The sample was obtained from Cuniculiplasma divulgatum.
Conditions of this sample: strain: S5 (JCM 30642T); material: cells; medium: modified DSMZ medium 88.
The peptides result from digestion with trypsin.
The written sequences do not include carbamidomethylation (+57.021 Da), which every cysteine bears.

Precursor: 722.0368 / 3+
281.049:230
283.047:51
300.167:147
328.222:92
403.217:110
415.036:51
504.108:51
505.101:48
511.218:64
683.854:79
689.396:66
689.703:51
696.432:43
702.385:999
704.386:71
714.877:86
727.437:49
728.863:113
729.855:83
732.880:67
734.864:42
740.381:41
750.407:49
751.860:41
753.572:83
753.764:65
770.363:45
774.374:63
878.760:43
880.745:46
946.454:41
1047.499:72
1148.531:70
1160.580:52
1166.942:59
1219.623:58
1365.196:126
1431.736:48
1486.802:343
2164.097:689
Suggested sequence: TFFGPQGGIVLTNNEELAEK
Confidence in the match: toss-up
Measured neutral mass: 2163.089 Da
Interpreted peaks: 946.45 [y8]; 1047.50 [y9]; 1160.58 [y10]; 1486.80 [y14]; 2164.10 [parent]